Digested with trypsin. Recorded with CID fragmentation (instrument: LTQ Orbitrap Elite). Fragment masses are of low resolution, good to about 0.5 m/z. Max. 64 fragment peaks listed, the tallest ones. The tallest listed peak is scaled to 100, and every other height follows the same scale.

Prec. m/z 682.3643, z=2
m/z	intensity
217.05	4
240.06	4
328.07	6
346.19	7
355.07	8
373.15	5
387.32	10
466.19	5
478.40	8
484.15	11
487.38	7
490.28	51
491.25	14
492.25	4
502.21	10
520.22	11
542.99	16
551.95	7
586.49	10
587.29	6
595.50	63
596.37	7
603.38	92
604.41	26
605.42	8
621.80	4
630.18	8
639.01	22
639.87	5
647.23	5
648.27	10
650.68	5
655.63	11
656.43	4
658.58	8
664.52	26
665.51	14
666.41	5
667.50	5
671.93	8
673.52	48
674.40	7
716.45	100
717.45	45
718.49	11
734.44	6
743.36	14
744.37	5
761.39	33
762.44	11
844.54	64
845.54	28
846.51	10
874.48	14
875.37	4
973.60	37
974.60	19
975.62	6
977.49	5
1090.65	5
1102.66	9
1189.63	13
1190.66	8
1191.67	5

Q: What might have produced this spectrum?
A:
  SSSEEKLLCLVR - 99%

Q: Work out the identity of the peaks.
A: 373.15 is b4-H2O; 387.32 is y3; 487.38 is y8^2+; 490.28 is y4; 491.25 is y4 13C; 502.21 is b5-H2O; 520.22 is b5; 542.99 is y9-H2O^2+; 551.95 is y9^2+; 595.50 is y10^2+ or b11^2+; 603.38 is y5; 604.41 is y5 13C; 639.01 is y11^2+; 648.27 is b6; 673.52 is precursor-H2O^2+; 716.45 is y6; 717.45 is y6 13C; 743.36 is b7-H2O; 761.39 is b7; 762.44 is b7 13C; 844.54 is y7; 845.54 is y7 13C; 874.48 is b8; 875.37 is b8 13C; 973.60 is y8; 974.60 is y8 13C; 977.49 is b9; 1090.65 is b10; 1102.66 is y9; 1189.63 is y10 or b11

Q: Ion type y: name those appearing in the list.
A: y3, y4, y5, y6, y7, y8, y9 and y11.

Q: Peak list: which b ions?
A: b5, b6, b7, b8, b9 and b10.

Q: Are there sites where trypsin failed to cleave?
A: Missed sites: 1, after K6.

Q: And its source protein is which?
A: Methylcytosine dioxygenase TET2 (TET2, Q6N021), residues 1203 to 1214.